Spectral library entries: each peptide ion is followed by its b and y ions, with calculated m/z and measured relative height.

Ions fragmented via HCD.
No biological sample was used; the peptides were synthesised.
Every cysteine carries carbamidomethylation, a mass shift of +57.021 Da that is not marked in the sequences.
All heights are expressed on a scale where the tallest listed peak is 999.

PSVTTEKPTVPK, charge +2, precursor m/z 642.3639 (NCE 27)
```
1. (244.166,999) = y2+
2. (1040.562,659) = b10+
3. (1000.567,410) = y9+
4. (593.838,290) = y11++
5. (899.520,270) = y8+
6. (550.322,230) = y10++
7. (185.092,160) = b2+
8. (284.160,160) = b3+
9. (541.334,160) = y5+
10. (385.208,140) = b4+
11. (743.393,130) = b7+
12. (669.429,120) = y6+
13. (798.472,120) = y7+
14. (615.298,100) = b6+
15. (1099.636,90) = y10+
16. (1186.668,90) = y11+
17. (147.113,80) = y1+
18. (500.787,70) = y9++
19. (343.234,30) = y3+
20. (569.311,30) = b11++
21. (941.494,30) = b9+
22. (486.256,20) = b5+
23. (520.785,20) = b10++
24. (840.446,20) = b8+
```

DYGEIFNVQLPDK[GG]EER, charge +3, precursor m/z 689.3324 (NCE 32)
```
1. (887.422,999) = y6+
2. (1000.506,330) = y7+
3. (1128.564,300) = y8+
4. (279.098,230) = b2+
5. (444.215,200) = y6++
6. (336.119,150) = b3+
7. (675.342,130) = y4+
8. (465.162,120) = b4+
9. (1227.633,110) = y9+
10. (1341.676,100) = y10+
11. (304.162,60) = y2+
12. (790.369,60) = y5+
13. (175.119,40) = y1+
14. (433.204,40) = y3+
15. (500.757,30) = y7++
16. (578.246,30) = b5+
17. (744.876,30) = y11++
18. (1488.744,30) = y11+
19. (614.320,20) = y9++
20. (671.341,20) = y10++
21. (725.314,20) = b6+
22. (801.418,20) = y12++
23. (839.357,20) = b7+
24. (938.425,20) = b8+
25. (894.450,10) = y14++
```

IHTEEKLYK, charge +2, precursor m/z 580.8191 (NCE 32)
```
1. (251.150,999) = b2+
2. (524.277,759) = y8++
3. (910.488,679) = y7+
4. (147.113,290) = y1+
5. (310.176,270) = y2+
6. (352.198,110) = b3+
7. (809.440,100) = y6+
8. (738.378,80) = b6+
9. (423.260,70) = y3+
10. (507.766,70) = b8++
11. (551.355,70) = y4+
12. (851.462,70) = b7+
13. (1014.525,70) = b8+
14. (680.398,50) = y5+
15. (481.241,40) = b4+
16. (426.235,30) = b7++
17. (610.283,30) = b5+
```

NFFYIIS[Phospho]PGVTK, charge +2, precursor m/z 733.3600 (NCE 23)
```
1. (1057.533,999) = y9+
2. (409.187,929) = b3+
3. (1204.601,799) = y10+
4. (262.119,689) = b2+
5. (781.386,689) = y7+
6. (894.470,619) = y8+
7. (668.302,579) = y6+
8. (572.250,410) = b4+
9. (685.334,320) = b5+
10. (501.303,300) = y5+
11. (602.804,210) = y10++
12. (248.160,160) = y2+
13. (798.419,110) = b6+
14. (676.339,80) = y11++
15. (147.113,70) = y1+
16. (1218.559,50) = b10+
```

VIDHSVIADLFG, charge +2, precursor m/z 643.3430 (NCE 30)
```
1. (950.494,999) = b9+
2. (223.108,669) = y2+
3. (1063.578,440) = b10+
4. (651.346,220) = b6+
5. (475.751,210) = b9++
6. (764.430,200) = b7+
7. (552.278,120) = b5+
8. (835.467,120) = b8+
9. (213.160,80) = b2+
10. (465.246,50) = b4+
11. (336.192,20) = y3+
12. (382.719,20) = b7++
13. (532.293,20) = b10++
```

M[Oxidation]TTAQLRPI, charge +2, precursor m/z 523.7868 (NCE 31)
```
1. (798.483,999) = y7+
2. (697.436,709) = y6+
3. (249.090,599) = b2+
4. (626.398,500) = y5+
5. (498.340,430) = y4+
6. (229.155,390) = y2+
7. (385.256,320) = y3+
8. (899.531,210) = y8+
9. (818.419,160) = b7+
10. (350.138,80) = b3+
11. (132.102,50) = y1+
12. (409.713,40) = b7++
13. (421.175,40) = b4+
14. (313.703,30) = y5++
15. (349.221,30) = y6++
16. (549.234,20) = b5+
```

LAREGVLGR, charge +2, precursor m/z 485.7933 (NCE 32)
```
1. (175.119,999) = y1+
2. (630.357,729) = y6+
3. (501.314,589) = y5+
4. (626.362,509) = b6+
5. (739.446,480) = b7+
6. (796.468,440) = b8+
7. (185.128,240) = b2+
8. (345.224,230) = y3+
9. (429.251,230) = y8++
10. (232.140,220) = y2+
11. (341.230,220) = b3+
12. (393.733,220) = y7++
13. (470.272,140) = b4+
14. (527.294,100) = b5+
15. (444.293,60) = y4+
```

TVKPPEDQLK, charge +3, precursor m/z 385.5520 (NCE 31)
```
1. (413.719,999) = y7++
2. (826.430,929) = y7+
3. (729.378,829) = y6+
4. (147.113,200) = y1+
5. (477.766,190) = y8++
6. (503.282,170) = y4+
7. (365.193,160) = y6++
8. (201.123,120) = b2+
9. (632.325,110) = y5+
10. (388.255,90) = y3+
11. (260.197,80) = y2+
12. (426.271,70) = b4+
```

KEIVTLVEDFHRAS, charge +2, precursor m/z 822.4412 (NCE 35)
```
1. (1174.585,999) = y10+
2. (617.315,877) = y5+
3. (960.453,653) = y8+
4. (861.385,489) = y7+
5. (1073.537,459) = y9+
6. (1273.654,438) = y11+
7. (371.229,397) = b3+
8. (258.145,347) = b2+
9. (732.342,306) = y6+
10. (1386.738,173) = y12+
11. (333.188,153) = y3+
12. (470.247,122) = y4+
13. (684.429,102) = b6+
14. (571.345,92) = b5+
15. (783.497,51) = b7+
16. (587.796,41) = y10++
17. (1515.780,31) = y13+
18. (431.196,20) = y7++
19. (637.330,20) = y11++
20. (693.872,20) = y12++
21. (734.401,20) = b12++
```